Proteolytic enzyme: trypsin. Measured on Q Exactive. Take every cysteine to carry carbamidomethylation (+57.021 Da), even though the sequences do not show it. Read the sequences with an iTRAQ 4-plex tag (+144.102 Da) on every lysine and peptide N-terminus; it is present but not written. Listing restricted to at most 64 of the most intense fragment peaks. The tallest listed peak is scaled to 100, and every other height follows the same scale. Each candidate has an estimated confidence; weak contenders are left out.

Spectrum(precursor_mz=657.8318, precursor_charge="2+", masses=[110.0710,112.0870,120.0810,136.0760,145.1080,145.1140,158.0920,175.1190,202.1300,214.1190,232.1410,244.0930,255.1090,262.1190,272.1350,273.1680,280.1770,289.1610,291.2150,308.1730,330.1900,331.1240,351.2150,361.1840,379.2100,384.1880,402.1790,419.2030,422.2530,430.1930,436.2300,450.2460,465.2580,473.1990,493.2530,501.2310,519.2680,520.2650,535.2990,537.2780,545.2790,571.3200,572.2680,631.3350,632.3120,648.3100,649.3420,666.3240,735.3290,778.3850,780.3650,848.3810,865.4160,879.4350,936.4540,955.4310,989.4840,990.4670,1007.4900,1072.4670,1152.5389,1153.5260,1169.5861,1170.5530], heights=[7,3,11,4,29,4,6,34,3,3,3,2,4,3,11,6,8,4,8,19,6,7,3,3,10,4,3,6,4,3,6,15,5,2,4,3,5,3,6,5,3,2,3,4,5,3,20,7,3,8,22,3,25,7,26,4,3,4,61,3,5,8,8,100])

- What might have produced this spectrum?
  YAASENVFNR - very strong

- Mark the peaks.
  y(9) 1007.4900 | y(1) 175.1190 | tag ion 145.1080 | y(8) 936.4540 | y(7) 865.4160 | b(6) 780.3650 | y(5) 649.3420 | b(1) 308.1730 | b(3) 450.2460 | y(2)-17 272.1350 | immonium F 120.0810 | b(2) 379.2100 | a(1) 280.1770 | y(6) 778.3850 | b(5) 666.3240 | b(7) 879.4350 | internal SEN 331.1240 | y(3)-17 419.2030 | y(1)-17 158.0920 | y(4) 535.2990 | y(3) 436.2300 | b(4)-18 519.2680 | y(5)-17 632.3120 | b(4) 537.2780 | y(9)-17 990.4670 | immonium Y 136.0760 | y(2) 289.1610 | a(3) 422.2530 | internal NV 214.1190 | internal FN 262.1190 | b(5)-18 648.3100 | immonium R-17 112.0870 | y(9)-18 989.4840 | internal SENV 430.1930 | a(2) 351.2150 | internal EN 244.0930

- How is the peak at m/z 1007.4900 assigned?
  m/z 1007.4900 represents y(9), namely the last 9 residues (AASENVFNR), charge 1+.

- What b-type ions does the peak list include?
  b1, b2, b3, b4, b5, b6 and b7.

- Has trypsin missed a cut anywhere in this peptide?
  No site was missed.